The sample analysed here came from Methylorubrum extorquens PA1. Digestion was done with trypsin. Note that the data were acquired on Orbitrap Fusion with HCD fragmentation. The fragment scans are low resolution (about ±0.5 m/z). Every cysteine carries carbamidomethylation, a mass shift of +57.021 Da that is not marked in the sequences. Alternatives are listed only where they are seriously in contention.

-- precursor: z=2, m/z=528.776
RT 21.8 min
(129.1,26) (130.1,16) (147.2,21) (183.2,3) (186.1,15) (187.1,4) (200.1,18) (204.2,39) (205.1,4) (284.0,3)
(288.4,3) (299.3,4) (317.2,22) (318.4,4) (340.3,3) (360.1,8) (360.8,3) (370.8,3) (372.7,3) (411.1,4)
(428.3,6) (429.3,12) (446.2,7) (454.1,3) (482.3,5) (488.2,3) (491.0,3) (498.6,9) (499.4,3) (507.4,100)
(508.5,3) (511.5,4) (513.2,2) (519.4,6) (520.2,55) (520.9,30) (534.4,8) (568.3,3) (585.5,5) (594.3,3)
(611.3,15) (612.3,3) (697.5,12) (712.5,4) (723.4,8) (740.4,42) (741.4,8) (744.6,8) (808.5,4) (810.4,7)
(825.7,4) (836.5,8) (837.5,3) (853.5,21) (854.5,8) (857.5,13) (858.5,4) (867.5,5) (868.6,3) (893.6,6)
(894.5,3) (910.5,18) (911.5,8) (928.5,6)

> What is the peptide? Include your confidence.
(+43.01)-RPNAEELGK (very likely)

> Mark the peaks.
520.2 precursor-H2O++; 740.4 b_6+; 204.2 y_2+; 129.1 y_1-H2O+; 317.2 y_3+; 147.2 y_1+; 853.5 b_7+; 910.5 b_8+; 200.1 b_1+; 611.3 b_5+; 186.1 y_2-H2O+; 857.5 y_8+; 429.3 y_8++ or y_4-NH3+; 854.5 b_7+ isotope; 741.4 b_6+ isotope; 723.4 b_6-NH3+; 836.5 b_7-NH3+; 911.5 b_8+ isotope; 446.2 y_4+; 893.6 b_8-NH3+; 428.3 y_4-H2O+; 482.3 b_4+; 411.1 b_3+; 858.5 y_8+ isotope; 299.3 y_3-H2O+; 837.5 b_7-NH3+ isotope; 594.3 b_5-NH3+; 894.5 b_8-NH3+ isotope; 612.3 b_5+ isotope

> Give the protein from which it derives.
NAD(P) transhydrogenase subunit alpha part 1 (BK022_05945, A0A1S1P313), residues 76 to 84 (shared; other genes: 1).

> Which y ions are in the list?
y1, y2, y3, y4 and y8.